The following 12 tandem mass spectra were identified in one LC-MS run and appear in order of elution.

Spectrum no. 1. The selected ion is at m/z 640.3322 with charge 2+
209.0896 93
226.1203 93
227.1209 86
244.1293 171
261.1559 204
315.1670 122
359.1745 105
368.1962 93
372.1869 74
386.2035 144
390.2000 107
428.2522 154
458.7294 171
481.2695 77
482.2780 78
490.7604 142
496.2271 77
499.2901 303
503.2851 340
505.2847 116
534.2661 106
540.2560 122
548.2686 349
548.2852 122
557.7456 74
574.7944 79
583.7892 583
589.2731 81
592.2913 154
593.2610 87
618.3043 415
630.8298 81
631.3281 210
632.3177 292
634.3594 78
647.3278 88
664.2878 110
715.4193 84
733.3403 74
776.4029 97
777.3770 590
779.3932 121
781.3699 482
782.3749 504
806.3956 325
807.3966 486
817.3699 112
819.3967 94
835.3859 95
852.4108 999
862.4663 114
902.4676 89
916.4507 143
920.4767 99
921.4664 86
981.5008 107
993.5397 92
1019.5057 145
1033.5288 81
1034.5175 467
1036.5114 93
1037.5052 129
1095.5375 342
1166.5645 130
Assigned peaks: y2 261.1559; y3 390.2000; y4 503.2851; y5 618.3043; y6 781.3699; y7 852.4108; y8^2 490.7604; y9 1095.5375; y9^2 548.2686; y10 1166.5645; y10^2 583.7892; b4 428.2522; b5 499.2901; b7 777.3770; b9 1019.5057; y2-NH3 244.1293; y3-H2O 372.1869; y7-NH3 835.3859; b5-H2O 481.2695; precursor-H2O^2 631.3281; internal ADK 315.1670; internal ADKA 386.2035
Candidate peptides:
  IADKAYDLENK	very high, 99%
Matched intensity: 52%

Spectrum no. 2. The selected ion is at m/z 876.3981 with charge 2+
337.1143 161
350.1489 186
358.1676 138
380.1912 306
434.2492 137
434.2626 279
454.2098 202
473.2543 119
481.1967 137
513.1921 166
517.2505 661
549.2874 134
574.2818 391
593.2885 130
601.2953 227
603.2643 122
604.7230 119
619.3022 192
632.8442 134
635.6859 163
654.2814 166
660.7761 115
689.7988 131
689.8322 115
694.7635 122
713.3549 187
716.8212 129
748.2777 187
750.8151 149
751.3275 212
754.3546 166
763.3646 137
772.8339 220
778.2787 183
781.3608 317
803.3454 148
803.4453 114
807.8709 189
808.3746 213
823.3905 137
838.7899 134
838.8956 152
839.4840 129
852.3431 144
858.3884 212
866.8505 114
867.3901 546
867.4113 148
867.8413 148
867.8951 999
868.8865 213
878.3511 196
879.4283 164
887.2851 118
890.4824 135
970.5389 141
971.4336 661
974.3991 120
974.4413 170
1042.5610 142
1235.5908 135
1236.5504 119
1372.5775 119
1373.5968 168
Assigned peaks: y4 434.2626; y5 549.2874; y9 971.4336; y12 1372.5775; y14^2 807.8709; b3 380.1912; b4 517.2505; b6 781.3608; b14^2 803.3454; b6-H2O 763.3646; b8-H2O^2 454.2098; b13-H2O^2 750.8151; precursor-H2O^2 867.3901; precursor-NH3^2 867.8951; y14^2 iso1 808.3746
Candidate peptides:
  HELHTYGSDYDLSSK	very high, 99%
Matched intensity: 40%

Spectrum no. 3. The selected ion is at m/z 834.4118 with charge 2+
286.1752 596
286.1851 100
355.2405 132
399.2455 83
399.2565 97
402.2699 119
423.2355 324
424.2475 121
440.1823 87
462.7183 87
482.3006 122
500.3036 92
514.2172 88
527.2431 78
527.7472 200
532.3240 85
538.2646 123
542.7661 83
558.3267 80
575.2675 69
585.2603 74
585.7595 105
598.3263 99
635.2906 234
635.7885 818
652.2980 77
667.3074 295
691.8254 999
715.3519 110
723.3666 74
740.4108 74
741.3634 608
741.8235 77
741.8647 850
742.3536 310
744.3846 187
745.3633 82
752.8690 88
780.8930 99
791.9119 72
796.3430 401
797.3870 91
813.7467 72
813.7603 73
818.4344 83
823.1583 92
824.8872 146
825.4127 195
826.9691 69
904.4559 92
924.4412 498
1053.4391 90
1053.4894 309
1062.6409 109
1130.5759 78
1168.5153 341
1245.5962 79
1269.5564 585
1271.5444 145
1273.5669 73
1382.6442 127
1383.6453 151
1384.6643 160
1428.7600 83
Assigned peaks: y3 423.2355; y4 538.2646; y5 667.3074; y6 796.3430; y7 924.4412; y7^2 462.7183; y8 1053.4894; y8^2 527.2431; y9 1168.5153; y10 1269.5564; y10^2 635.2906; y11 1382.6442; y11^2 691.8254; y12^2 741.3634; b3 286.1752; b4 399.2565; b5 500.3036; b7 744.3846; b10 1130.5759; b11 1245.5962; b5-H2O 482.3006; precursor-H2O^2 825.4127; y12^2 iso1 741.8647; y11 iso1 1383.6453
Candidate peptides:
  SVVITDEKEEDFTR	very high, 99%
Matched intensity: 61%

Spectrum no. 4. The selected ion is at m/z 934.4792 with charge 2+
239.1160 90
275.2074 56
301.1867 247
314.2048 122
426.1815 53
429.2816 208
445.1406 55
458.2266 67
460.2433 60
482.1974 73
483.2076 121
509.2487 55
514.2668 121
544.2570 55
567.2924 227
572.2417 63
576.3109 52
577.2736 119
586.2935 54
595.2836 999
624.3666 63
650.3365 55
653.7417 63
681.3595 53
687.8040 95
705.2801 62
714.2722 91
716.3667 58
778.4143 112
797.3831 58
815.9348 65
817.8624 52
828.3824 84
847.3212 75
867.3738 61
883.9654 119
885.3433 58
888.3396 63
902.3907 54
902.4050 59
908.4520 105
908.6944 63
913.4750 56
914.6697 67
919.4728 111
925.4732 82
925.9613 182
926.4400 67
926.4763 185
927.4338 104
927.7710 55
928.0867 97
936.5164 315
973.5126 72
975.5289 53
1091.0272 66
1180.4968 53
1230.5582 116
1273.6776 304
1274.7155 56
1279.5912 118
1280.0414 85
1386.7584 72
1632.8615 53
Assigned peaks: y3 301.1867; y4 429.2816; y11 1273.6776; y12 1386.7584; y16^2 883.9654; b2 239.1160; b5 482.1974; b6 595.2836; b9 919.4728; b9^2 460.2433; y14-NH3^2 778.4143; b6-H2O 577.2736; a6 567.2924; precursor-H2O^2 925.4732; precursor-NH3^2 925.9613
Candidate peptides:
  THGEGIPNIDYLEKPGK	high, 90%
Matched intensity: 44%

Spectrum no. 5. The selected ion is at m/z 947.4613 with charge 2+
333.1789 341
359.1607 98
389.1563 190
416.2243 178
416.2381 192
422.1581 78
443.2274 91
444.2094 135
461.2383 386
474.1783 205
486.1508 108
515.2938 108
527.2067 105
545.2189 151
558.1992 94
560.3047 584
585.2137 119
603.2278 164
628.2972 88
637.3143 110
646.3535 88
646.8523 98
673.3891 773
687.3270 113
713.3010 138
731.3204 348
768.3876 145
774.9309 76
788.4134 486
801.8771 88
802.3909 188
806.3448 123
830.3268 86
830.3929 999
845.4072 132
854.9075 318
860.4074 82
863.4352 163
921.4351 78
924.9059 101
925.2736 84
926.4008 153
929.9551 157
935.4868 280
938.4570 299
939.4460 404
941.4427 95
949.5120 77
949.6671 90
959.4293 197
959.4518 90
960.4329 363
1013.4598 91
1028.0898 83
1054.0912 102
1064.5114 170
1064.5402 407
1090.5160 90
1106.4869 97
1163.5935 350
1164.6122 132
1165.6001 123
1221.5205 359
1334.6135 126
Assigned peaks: y3 333.1789; y4 461.2383; y5 560.3047; y6 673.3891; y7 788.4134; y8 935.4868; y9 1064.5402; y10 1163.5935; y11^2 646.3535; y13^2 768.3876; b4 359.1607; b5 474.1783; b6 603.2278; b7 731.3204; b8 830.3929; b9 959.4293; b10 1106.4869; b11 1221.5205; b12 1334.6135; y4-H2O 443.2274; y4-NH3 444.2094; y15-H2O^2 845.4072; b6-H2O 585.2137; b7-H2O 713.3010; a8 802.3909; precursor-H2O^2 938.4570; y11^2 iso1 646.8523
Candidate peptides:
  SVGDDEKVEFDIVQGEK	very high, 99%
Matched intensity: 61%

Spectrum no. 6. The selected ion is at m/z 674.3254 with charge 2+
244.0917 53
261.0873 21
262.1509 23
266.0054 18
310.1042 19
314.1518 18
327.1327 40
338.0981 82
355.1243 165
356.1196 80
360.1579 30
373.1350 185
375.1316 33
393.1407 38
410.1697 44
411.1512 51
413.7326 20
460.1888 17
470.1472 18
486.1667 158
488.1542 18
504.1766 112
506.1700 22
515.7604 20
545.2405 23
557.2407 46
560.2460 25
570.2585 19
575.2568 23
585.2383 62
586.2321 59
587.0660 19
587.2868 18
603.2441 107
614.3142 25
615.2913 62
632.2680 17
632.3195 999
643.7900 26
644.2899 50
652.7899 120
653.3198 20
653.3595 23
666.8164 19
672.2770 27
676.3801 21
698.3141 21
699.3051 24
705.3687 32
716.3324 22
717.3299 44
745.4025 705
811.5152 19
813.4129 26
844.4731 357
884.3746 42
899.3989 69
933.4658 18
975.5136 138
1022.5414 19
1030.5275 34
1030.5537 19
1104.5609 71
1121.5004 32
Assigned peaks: y2 262.1509; y5 632.3195; y6 745.4025; y7 844.4731; y8 975.5136; y9 1104.5609; b2 244.0917; b3 373.1350; b4 504.1766; b5 603.2441; b6 716.3324; y5-H2O 614.3142; y5-NH3 615.2913; y7-H2O^2 413.7326; b3-H2O 355.1243; b4-H2O 486.1667; b5-H2O 585.2383; b6-H2O 698.3141; b6-NH3 699.3051; internal EMV 360.1579; internal NEM 375.1316
Candidate peptides:
  ENEMVLPIC(+57.02)SR	very high, 99%
Matched intensity: 70%

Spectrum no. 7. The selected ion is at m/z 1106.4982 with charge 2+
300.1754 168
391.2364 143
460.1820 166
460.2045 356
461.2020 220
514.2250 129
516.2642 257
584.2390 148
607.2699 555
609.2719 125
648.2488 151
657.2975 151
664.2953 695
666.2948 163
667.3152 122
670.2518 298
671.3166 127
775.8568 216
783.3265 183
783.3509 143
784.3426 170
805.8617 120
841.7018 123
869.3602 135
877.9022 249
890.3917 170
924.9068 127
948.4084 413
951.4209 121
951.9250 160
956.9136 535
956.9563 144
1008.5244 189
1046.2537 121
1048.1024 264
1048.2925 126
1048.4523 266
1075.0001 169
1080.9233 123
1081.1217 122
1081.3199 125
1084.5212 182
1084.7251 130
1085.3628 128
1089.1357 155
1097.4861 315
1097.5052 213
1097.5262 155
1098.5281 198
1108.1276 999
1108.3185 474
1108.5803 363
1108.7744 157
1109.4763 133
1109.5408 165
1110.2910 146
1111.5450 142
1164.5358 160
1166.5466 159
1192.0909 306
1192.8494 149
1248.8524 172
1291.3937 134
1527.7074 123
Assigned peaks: y5 670.2518; y6 783.3265; y10 1164.5358; y17^2 956.9136; b2 300.1754; b3 460.2045; b4 607.2699; b5 664.2953; b7 890.3917; b9 1048.4523; y17-NH3^2 948.4084; precursor-H2O^2 1097.4861
Candidate peptides:
  IWC(+57.02)FGPEGTGPNLLM(+15.99)DC(+57.02)TK	high, 90%
Matched intensity: 30%

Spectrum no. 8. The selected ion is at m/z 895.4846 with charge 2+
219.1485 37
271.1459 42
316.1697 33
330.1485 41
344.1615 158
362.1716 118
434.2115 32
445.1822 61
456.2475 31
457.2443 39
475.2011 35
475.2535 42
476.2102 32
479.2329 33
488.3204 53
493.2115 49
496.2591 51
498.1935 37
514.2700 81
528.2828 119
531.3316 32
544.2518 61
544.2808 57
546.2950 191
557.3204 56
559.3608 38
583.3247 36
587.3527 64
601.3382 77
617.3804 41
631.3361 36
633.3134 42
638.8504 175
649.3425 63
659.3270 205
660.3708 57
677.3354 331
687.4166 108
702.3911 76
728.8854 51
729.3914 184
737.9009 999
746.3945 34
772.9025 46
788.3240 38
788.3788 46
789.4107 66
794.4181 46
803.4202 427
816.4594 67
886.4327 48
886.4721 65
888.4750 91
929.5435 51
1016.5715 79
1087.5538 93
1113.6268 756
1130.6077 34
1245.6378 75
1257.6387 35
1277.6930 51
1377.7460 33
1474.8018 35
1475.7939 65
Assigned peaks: y4 488.3204; y6 687.4166; y7 816.4594; y8 929.5435; y9 1016.5715; y10 1113.6268; y10^2 557.3204; y11^2 638.8504; y12 1377.7460; y13 1474.8018; y13^2 737.9009; y14^2 803.4202; b3 316.1697; b5 514.2700; b6 677.3354; y13-NH3^2 729.3914; y14-H2O^2 794.4181; b5-H2O 496.2591; b6-H2O 659.3270; a6 649.3425; precursor-H2O^2 886.4721; internal MPT 330.1485; internal PTY-H2O 344.1615; internal PTY 362.1716; internal MPTY 493.2115
Candidate peptides:
  LAMPTYPSLEAQSLLR	very high, 99%
Matched intensity: 67%

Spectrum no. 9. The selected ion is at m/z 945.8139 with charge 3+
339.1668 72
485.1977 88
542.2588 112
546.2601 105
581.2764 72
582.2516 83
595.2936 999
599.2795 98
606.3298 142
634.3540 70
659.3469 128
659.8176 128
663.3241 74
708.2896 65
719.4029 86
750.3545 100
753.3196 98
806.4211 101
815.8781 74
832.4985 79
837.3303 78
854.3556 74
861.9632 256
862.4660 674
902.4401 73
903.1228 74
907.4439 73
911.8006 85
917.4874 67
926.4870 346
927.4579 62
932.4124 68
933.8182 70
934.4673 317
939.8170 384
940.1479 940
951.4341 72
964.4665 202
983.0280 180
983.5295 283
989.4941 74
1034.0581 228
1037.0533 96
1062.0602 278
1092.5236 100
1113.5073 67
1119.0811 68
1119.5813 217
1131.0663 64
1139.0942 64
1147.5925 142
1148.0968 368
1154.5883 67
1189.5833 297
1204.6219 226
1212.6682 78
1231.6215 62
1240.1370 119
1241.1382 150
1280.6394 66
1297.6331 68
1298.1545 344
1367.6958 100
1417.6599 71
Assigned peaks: y5 606.3298; y6 719.4029; y7 832.4985; y16^2 861.9632; y17^2 926.4870; y18^2 983.0280; y20^2 1062.0602; y21^2 1119.0811; y22^2 1147.5925; y23^2 1204.6219; y24^2 1240.1370; y25^2 1297.6331; b5 542.2588; b6 599.2795; b11 1113.5073; y17-H2O^2 917.4874; y22-NH3^2 1139.0942; y24-NH3^2 1231.6215; b3-H2O 339.1668; b6-H2O 581.2764; b6-NH3 582.2516; b8-NH3 753.3196; b9-NH3 854.3556; precursor-H2O^3 939.8170; precursor-NH3^3 940.1479; y18^2 iso1 983.5295; y22^2 iso1 1148.0968
Candidate peptides:
  QLDANGNGTIEPSDLVHANGILTNLMK	high, 90%
Matched intensity: 46%

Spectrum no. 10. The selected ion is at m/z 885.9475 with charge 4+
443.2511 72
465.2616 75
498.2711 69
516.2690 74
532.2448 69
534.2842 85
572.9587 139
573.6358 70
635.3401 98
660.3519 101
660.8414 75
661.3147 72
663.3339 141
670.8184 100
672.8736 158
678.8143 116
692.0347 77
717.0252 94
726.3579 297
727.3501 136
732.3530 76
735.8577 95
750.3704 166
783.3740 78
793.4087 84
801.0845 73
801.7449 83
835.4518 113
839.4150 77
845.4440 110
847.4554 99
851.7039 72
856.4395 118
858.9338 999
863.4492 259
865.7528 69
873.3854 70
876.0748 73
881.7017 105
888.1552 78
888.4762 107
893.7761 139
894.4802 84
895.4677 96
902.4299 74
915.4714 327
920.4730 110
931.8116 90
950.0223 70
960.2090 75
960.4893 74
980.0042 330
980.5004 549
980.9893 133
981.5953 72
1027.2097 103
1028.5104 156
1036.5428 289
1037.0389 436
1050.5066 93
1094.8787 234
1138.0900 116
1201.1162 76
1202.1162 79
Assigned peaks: y5 726.3579; y15^2 858.9338; y15^3 572.9587; y16^2 915.4714; y17^2 980.0042; y18^2 1036.5428; y21^2 1201.1162; y21^3 801.0845; b5 534.2842; b6 663.3339; b7 750.3704; b8 863.4492; b9 920.4730; b7-H2O 732.3530; b8-H2O 845.4440; a6 635.3401; a8 835.4518; precursor-NH3^4 881.7017; internal ESLI 443.2511; y17^2 iso1 980.5004; y18^2 iso1 1037.0389
Candidate peptides:
  LFTTAESLGGYESLIELPAVMTHASVPEEHRR	high, 90%
Matched intensity: 54%

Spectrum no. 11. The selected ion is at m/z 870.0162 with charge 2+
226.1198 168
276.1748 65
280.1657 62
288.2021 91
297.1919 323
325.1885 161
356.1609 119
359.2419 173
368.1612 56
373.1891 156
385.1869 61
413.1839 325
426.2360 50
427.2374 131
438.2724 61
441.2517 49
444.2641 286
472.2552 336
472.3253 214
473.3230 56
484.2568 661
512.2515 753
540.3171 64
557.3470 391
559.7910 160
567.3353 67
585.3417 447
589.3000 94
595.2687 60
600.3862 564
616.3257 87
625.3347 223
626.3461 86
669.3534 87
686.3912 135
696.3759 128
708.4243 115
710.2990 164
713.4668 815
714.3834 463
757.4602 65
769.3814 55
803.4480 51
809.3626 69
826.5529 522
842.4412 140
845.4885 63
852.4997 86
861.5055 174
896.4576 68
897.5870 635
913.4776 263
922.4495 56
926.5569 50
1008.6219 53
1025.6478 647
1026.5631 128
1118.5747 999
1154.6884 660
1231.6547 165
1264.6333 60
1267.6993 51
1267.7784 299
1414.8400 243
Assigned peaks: y2 288.2021; y3 359.2419; y4 472.3253; y5 600.3862; y6 713.4668; y7 826.5529; y8 897.5870; y9 1025.6478; y10 1154.6884; y11 1267.7784; y12 1414.8400; y13^2 757.4602; b3 226.1198; b4 325.1885; b5 472.2552; b6 585.3417; b7 714.3834; b8 842.4412; b9 913.4776; b10 1026.5631; b12 1267.6993; y9-NH3 1008.6219; b6-H2O 567.3353; b7-H2O 696.3759; b9-NH3 896.4576; a4 297.1919; a5 444.2641; a6 557.3470; a7 686.3912; precursor-NH3^2 861.5055
Candidate peptides:
  GPAVFLEQAIIQLALR	very high, 98%
Matched intensity: 62%

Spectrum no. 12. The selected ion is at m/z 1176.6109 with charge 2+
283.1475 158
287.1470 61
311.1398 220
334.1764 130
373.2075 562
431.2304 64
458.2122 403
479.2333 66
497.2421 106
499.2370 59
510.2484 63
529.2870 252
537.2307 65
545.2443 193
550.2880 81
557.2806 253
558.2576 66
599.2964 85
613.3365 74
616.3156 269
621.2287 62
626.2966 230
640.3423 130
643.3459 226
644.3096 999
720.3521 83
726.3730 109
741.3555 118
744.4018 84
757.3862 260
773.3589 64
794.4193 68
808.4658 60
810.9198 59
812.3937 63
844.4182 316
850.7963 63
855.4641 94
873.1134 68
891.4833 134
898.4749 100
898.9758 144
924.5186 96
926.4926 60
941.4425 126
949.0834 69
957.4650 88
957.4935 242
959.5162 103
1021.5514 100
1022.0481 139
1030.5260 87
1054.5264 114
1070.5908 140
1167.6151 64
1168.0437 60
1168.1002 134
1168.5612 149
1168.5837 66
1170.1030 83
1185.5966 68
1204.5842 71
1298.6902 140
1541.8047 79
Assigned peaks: y3 373.2075; y6 643.3459; y7 757.3862; y8 844.4182; y9 957.4935; y10 1070.5908; y11 1185.5966; y12 1298.6902; y17^2 898.4749; y19^2 1021.5514; b2 311.1398; b3 458.2122; b4 557.2806; b5 644.3096; b6 741.3555; b7 812.3937; b8 941.4425; b9 1054.5264; b10 1167.6151; y11-NH3 1168.5837; b5-H2O 626.2966; a2 283.1475; a5 616.3156; precursor-NH3^2 1168.1002; internal FVS 334.1764; internal FVSP 431.2304; internal YFVS 497.2421; y17^2 iso1 898.9758; y19^2 iso1 1022.0481
Candidate peptides:
  FYFVSPAELLDILSNGNVPEK	very high, 99%
Matched intensity: 66%

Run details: Sample: Adineta vaga. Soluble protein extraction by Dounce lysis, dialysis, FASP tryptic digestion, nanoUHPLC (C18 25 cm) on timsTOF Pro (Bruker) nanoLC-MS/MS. The protease here was trypsin. Instrument for these spectra: timsTOF Pro.